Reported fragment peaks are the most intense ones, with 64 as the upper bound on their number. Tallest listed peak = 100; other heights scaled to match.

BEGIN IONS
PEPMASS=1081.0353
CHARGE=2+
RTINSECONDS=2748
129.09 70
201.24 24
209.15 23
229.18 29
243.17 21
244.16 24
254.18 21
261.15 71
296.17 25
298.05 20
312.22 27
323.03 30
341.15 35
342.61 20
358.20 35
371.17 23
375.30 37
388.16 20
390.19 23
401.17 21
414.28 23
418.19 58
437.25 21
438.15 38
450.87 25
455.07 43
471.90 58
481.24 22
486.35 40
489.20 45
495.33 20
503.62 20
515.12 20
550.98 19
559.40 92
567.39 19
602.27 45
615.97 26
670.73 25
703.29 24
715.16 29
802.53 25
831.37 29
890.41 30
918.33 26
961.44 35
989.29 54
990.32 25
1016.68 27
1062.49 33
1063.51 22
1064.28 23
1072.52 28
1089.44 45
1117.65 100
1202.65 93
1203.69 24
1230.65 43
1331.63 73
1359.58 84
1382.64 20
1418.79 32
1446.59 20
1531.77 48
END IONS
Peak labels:
- y2, 261.15
- y3, 375.30
- y4, 489.20
- y7, 802.53
- b3, 418.19
- b4, 515.12
- b6, 703.29
- b7, 831.37
- b8, 918.33
- b9, 989.29
- b9^2, 495.33
- b10, 1117.65
- b10^2, 559.40
- b11, 1230.65
- b11^2, 615.97
- b12, 1359.58
- b13, 1446.59
- y1-H2O, 129.09
- y2-H2O, 243.17
- b3-NH3, 401.17
- a3, 390.19
- a8, 890.41
- b2-H2O or y2-NH3, 244.16
- b5 or y5, 602.27
- b9 M+1, 990.32
Peptide matches:
1. TC(cam)RPSTQSAQIESLLNNNK 0.99
Molecular formula: C87H149N29O33S | Precursor mass error: -1.5 ppm | Bonds covered: 13 of 18 | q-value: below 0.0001 | Taxon: Homo sapiens | Order taken from the database: T1-R3, S5-T6, N18-K19

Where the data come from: Sample origin: Homo sapiens. The protease used was trypsin. MS/MS on Q Exactive HF, fragmentation by HCD. Low-resolution MS/MS; allow 0.5 m/z on fragment masses.